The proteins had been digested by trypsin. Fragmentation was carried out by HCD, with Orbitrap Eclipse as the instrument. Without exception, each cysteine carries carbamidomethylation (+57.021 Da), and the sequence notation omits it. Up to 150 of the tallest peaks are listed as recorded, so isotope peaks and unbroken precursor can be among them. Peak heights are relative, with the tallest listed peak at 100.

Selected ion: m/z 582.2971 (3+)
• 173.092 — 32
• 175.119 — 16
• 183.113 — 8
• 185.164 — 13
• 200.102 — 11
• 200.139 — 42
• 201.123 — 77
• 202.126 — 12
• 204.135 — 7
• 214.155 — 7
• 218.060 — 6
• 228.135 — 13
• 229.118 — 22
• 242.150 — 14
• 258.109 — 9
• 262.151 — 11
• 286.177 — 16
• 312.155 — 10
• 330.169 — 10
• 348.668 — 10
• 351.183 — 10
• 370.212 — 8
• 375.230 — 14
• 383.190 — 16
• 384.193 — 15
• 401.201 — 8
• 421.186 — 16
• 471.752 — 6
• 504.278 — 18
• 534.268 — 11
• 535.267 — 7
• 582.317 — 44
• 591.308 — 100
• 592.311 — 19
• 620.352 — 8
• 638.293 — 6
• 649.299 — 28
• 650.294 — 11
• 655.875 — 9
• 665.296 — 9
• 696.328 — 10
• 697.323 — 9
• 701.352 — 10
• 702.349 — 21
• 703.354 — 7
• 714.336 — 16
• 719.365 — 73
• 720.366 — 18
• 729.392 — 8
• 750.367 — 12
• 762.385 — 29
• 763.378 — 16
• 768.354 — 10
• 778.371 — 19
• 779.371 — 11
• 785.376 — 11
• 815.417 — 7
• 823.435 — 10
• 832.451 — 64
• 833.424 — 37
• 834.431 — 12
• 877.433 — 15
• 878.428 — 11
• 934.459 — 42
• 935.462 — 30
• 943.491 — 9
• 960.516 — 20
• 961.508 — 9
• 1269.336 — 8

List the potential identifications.
- NLQEQTAQLQSELSR, 0.99

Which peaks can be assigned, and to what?
173.092: TA internal
175.119: y1
183.113: LS-H2O internal
200.102: AQ internal
200.139: a2
201.123: LS internal
202.126: LS internal isotope
214.155: LQ-CO internal
228.135: b2
242.150: LQ internal
258.109: QE internal
262.151: y2
351.183: y6-H2O(2+)
375.230: y3
471.752: y8-H2O(2+)
504.278: y4
591.308: y5
592.311: y5 isotope
696.328: b6-H2O
701.352: y6-H2O
702.349: y6-NH3
703.354: y6-NH3 isotope
714.336: b6
719.365: y6
720.366: y6 isotope
750.367: y13-H2O(2+)
768.354: b7-NH3
785.376: b7
815.417: y7-NH3
832.451: y7
943.491: y8-NH3
960.516: y8
Another precursor seems to contribute: DITALDLGCGK [z=2] - y2 204.135, b2 229.118, b4 401.201, y4 421.186, y5 534.268, y6 649.299, y7 762.385, y9 934.459